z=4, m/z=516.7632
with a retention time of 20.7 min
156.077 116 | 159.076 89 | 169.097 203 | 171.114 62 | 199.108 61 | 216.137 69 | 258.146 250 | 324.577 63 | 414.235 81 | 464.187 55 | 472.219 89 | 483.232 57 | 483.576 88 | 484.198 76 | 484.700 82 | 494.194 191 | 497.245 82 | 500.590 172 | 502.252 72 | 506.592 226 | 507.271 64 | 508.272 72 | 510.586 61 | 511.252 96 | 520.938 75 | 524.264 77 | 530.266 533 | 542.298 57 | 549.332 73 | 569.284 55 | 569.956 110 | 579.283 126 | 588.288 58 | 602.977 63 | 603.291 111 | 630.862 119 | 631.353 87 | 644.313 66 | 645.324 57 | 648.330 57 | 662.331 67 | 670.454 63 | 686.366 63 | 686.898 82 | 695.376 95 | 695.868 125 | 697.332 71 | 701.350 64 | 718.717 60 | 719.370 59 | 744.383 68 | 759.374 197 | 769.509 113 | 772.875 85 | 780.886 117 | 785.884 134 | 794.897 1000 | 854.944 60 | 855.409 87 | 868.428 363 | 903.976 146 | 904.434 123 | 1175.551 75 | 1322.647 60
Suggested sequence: TPSKPASADGHRGPSAAFAPAA (prob. 90%)
Mods: none
Elemental formula: C89H138N28O29
Precursor error: +2.5 ppm
Source protein: Proto-oncogene tyrosine-protein kinase Src (SRC, P12931)
Location: 37-58
Taxon: Homo sapiens
Precursor neutral mass: 2063.024 Da
Assigned peaks:
b_17^2: 794.90
b_17^3: 530.27
b_18^2: 868.43
y_3: 258.15
b_16^3: 506.59
int(PA): 169.10
b_16^2: 759.37
b_17-H2O^2: 785.88
b_18^3: 579.28
int(AS): 159.08
b_9: 855.41
b_4: 414.24
y_11^2: 508.27
int(SK): 216.14
b_19^3: 602.98
a_2: 171.11
b_2: 199.11

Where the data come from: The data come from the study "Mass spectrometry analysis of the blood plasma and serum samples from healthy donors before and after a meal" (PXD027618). The sample was taken from Homo sapiens. Experimental condition: material: blood serum; clinical group: healthy; extract: endogenous peptides (below 10 kDa ultrafiltrate, C18 desalted). Protease: none. The instrument in this experiment was Q Exactive HF.